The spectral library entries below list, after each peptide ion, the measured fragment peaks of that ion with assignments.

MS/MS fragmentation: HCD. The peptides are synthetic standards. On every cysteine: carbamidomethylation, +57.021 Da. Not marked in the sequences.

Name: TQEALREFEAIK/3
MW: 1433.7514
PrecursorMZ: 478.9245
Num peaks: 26
119.082 66
129.103 14 y1-H2O
130.087 10 y1-NH3
147.113 30 y1
195.077 48
202.119 16 a2
212.103 29 b2-H2O
230.114 202 b2
331.234 11 y3
359.157 19 b3
439.239 36
445.242 38 y11³⁺
446.748 17 y7²⁺
452.899 174
458.574 12
467.247 68
472.922 125 parent-H2O³⁺
473.251 460 parent-NH3³⁺
503.291 27 y8²⁺
530.298 10 y9-NH3²⁺
538.810 122 y9²⁺
588.288 14 b10²⁺
594.326 30 y10-H2O²⁺
603.330 999 y10²⁺
658.847 96 y11-NH3²⁺
667.360 159 y11²⁺
Posterior probability: 99%

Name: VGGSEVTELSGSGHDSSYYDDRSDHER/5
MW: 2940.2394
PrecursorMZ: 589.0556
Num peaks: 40
136.076 34 imm. Y
203.102 35 internal TE-CO
231.098 81 internal TE
306.653 56
313.115 34
331.124 34 internal GGSE
371.174 59
400.194 34 y6²⁺
402.198 36 a5
412.184 75 b5-H2O
430.193 126 b5
441.220 53 y3
457.708 169 y7²⁺
511.253 44 b6-H2O
513.230 39
529.262 90 b6
580.281 35
594.574 50 y14³⁺
612.298 75 b7-H2O
613.585 37 y15³⁺
613.919 48 y15³⁺+i
642.593 73 y16³⁺
661.601 393 y17³⁺
684.607 80
690.612 999 y18³⁺
707.049 39
707.296 40
722.299 57
728.307 496 y19³⁺
741.340 74 b8-H2O
746.334 56
759.352 154 b8
765.318 177 y12²⁺
765.979 92
771.320 174 y20³⁺
799.319 44
805.003 172 y21³⁺
822.830 58 y13²⁺
838.366 45
1035.417 38 y18²⁺
Posterior probability: 99%